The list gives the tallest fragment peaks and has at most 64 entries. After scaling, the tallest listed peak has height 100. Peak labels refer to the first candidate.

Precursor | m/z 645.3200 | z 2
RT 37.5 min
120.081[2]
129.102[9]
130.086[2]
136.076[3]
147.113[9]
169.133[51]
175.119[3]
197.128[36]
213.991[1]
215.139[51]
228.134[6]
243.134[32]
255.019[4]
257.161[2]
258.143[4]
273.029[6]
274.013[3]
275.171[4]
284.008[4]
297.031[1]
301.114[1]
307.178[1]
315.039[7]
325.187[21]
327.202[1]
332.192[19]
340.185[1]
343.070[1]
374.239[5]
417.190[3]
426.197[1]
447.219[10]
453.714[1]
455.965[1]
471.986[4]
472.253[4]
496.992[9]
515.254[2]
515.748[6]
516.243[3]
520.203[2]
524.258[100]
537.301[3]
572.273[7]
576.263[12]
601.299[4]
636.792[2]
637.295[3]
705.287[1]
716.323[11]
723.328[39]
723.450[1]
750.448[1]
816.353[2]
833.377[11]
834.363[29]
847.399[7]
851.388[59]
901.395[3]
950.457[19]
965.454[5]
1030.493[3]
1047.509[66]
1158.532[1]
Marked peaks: {"y1": 147.113, "y2": 275.171, "y3": 332.192, "y4": 447.219, "y5": 576.263, "y6": 723.328, "y7": 851.388, "y7²⁺": 426.197, "y8": 950.457, "y9": 1047.509, "y9²⁺": 524.258, "b2": 243.134, "b3": 340.185, "y1-H2O": 129.102, "y1-NH3": 130.086, "y2-H2O": 257.161, "y2-NH3": 258.143, "y7-H2O": 833.377, "y7-NH3": 834.363, "y7-H2O²⁺": 417.190, "y9-H2O²⁺": 515.254, "y9-NH3²⁺": 515.748, "y10-H2O": 1158.532, "a2": 215.139, "PV-CO internal": 169.133, "PV internal": 197.128, "VQ internal": 228.134, "DGQ internal": 301.114, "PVQ internal": 325.187, "PVQF internal": 472.253, "QFED internal": 520.203, "PVQFE internal": 601.299, "PVQFED internal": 716.323, "imm(F)": 120.081}
Candidate peptides:
1. LEPVQFEDGQK, 0.99
Molecular formula: C57H88N14O20; Source protein: cAMP-dependent protein kinase type I-alpha regulatory subunit (PRKAR1A, P10644); Order taken from the database: L1-E2

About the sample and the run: In terms of species, the sample is from Homo sapiens. The fragmentation method was HCD.